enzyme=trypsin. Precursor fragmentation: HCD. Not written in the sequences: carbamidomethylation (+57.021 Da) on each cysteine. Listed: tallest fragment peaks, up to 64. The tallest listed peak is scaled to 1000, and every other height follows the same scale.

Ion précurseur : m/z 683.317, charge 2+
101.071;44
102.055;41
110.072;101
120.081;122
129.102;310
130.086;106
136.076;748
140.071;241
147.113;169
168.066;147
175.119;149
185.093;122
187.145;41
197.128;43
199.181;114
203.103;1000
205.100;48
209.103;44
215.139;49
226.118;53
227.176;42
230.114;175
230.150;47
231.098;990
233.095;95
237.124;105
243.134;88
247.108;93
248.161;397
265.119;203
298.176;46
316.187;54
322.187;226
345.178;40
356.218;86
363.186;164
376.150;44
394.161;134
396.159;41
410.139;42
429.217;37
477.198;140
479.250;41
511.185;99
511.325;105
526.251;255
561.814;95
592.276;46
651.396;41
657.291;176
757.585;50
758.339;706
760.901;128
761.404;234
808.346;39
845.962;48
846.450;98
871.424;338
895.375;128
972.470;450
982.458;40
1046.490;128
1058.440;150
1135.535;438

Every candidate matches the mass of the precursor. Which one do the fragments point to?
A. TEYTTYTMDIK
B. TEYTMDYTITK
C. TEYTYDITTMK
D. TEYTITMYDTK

D

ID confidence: 0.99
Peak labels: 102.055 [imm(E)], 129.102 [y(1)-H2O], 130.086 [y(1)-NH3], 136.076 [imm(Y)], 147.113 [y(1)], 187.145 [int(TI-CO)], 197.128 [int(TI-H2O)], 203.103 [a(2)], 205.100 [int(TM-CO)], 215.139 [int(TI)], 230.150 [y(2)-H2O], 231.098 [b(2)], 233.095 [int(TM)], 237.124 [int(YT-CO)], 247.108 [int(YT-H2O)], 248.161 [y(2)], 265.119 [int(YT)], 298.176 [int(TIT-H2O)], 316.187 [int(TIT)], 345.178 [y(3)-H2O], 363.186 [y(3)], 376.150 [b(3)-H2O], 394.161 [b(3)], 396.159 [int(TMY)], 410.139 [int(MYD)], 477.198 [b(4)-H2O], 479.250 [int(YTIT)], 511.185 [int(TMYD)], 526.251 [y(4)], 657.291 [y(5)], 758.339 [y(6)], 871.424 [y(7)], 972.470 [y(8)], 1135.535 [y(9)]